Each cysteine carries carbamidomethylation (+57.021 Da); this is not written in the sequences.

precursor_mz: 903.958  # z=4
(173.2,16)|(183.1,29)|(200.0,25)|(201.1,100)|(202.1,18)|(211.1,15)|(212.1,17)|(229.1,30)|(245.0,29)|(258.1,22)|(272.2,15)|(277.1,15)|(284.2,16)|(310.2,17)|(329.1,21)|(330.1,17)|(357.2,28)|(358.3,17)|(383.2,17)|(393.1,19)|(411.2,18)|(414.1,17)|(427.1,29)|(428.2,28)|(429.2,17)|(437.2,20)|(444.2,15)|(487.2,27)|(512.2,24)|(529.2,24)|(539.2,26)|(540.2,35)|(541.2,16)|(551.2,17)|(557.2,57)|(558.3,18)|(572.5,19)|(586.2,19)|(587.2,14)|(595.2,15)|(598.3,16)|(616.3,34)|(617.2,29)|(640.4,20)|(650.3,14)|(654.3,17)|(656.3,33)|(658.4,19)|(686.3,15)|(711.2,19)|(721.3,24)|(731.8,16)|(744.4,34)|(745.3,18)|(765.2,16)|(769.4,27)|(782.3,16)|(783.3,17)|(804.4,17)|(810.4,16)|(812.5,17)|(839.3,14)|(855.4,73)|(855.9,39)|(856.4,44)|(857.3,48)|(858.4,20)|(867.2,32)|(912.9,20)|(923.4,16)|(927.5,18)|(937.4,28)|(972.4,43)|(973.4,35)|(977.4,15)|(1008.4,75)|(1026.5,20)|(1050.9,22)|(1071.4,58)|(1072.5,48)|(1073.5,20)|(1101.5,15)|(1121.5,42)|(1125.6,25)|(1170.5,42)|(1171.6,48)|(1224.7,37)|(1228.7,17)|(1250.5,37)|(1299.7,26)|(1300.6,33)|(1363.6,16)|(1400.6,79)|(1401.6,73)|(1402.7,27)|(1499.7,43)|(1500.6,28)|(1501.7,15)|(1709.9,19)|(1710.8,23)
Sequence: DIAQEVISTLGNNGTFENPIVTEVVDLKDYYR - 99%
Modifications: none
Cleavages seen: 16 of 31
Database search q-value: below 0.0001
Precursor neutral mass: 3611.803 Da
Fragment assignments: 616.3 = y4; 744.4 = y5; 857.3 = y6; 972.4 = y7; 1071.4 = y8; 1170.5 = y9; 1299.7 = y10; 650.3 = y10^2; 1400.6 = y11; 1499.7 = y12; 1709.9 = y14; 855.4 = y14^2; 977.4 = y16^2; 1101.5 = y18^2; 229.1 = b2; 557.2 = b5; 656.3 = b6; 769.4 = b7; 211.1 = b2-H2O; 539.2 = b5-H2O; 1710.8 = b31-H2O^2; 201.1 = a2; 529.2 = a5; 558.3 = b5 13C; 745.3 = y5 13C; 858.4 = y6 13C; 1072.5 = y8 13C; 1401.6 = y11 13C; 1500.6 = y12 13C

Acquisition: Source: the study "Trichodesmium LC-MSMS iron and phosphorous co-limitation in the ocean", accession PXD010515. Origin (species): Trichodesmium erythraeum IMS101. Sample details: strain: IMS101. The protein sample was treated with trypsin for digestion. Mass spectrometer used: Orbitrap Fusion. Expect fragment mass errors of up to 0.5 m/z.